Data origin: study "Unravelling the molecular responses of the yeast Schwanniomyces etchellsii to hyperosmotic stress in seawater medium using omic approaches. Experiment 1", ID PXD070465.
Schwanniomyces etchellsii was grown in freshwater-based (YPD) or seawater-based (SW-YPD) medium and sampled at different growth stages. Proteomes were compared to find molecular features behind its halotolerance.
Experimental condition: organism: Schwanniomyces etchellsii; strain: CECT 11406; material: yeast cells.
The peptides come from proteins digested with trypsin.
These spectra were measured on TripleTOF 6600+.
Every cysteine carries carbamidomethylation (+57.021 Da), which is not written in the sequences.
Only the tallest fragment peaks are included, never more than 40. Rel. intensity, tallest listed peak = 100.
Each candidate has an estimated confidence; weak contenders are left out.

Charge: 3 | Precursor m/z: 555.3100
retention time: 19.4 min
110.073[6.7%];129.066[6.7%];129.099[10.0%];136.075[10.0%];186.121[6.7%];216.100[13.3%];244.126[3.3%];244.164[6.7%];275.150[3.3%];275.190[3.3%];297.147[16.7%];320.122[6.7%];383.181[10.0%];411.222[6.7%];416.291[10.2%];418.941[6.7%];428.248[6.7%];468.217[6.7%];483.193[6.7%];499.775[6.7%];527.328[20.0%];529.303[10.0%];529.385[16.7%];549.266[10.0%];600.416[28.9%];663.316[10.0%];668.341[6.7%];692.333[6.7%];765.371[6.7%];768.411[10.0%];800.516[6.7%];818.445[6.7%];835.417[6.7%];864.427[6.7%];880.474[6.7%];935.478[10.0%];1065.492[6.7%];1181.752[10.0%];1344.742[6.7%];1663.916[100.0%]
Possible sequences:
1. DGFYKGPVAEAIIKR, near certain, 99%
Modifications: none
Formula: C77H122N20O21
Explained intensity: 37%
Observed mass: 1662.908 Da
Residues whose order the peaks leave open: D1-F3, G6-P7, I13-R15
Fragment matches: immonium Y = 136.08 | b5-H2O++ = 297.15 | b3 = 320.12 | b7++ = 383.18 | y3 = 416.29 | b4 = 483.19 | y10++ = 527.33 | y4 = 529.39 | y5 = 600.42 | b7 = 765.37 | y7 = 800.52 | b8 = 864.43 | b9 = 935.48 | y11 = 1181.75